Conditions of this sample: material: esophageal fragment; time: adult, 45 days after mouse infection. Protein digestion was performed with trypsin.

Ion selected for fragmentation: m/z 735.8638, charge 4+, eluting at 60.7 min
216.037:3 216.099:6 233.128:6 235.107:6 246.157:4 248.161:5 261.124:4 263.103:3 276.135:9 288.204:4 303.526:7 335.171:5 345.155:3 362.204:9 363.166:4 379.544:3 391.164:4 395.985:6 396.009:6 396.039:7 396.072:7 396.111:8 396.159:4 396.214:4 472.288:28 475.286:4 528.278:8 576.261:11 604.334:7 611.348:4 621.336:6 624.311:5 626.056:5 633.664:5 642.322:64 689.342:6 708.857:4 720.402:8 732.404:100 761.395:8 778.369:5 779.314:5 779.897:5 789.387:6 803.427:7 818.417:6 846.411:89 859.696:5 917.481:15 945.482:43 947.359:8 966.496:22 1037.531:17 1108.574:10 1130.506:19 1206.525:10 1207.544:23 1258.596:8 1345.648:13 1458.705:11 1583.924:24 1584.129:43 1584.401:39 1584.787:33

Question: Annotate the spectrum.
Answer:
* 248.161 = y2 +TK
* 362.204 = y3 +N
* 475.286 = y4 +L
* 604.334 = y5 +E
* 1130.506 = y9
* 1258.596 = y10 +K
* 1345.648 = y11 +S
* 1458.705 = y12 +L
* 528.278 = b4
* 642.322 = b5 +N
* 789.387 = b6 +F
* 846.411 = b7 +G
* 945.482 = b8 +V
* 624.311 = b5-H2O
* 761.395 = a6
* 818.417 = a7
* 917.481 = a8
* 391.164 = internal-ENF

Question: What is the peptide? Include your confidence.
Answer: RIEENFGVFDFQLSKEEMHELNTK
P(correct): 0.99

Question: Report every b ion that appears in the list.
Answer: b4, b5, b6, b7 and b8.

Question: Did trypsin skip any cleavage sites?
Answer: 2, C-terminal to R1 and K15.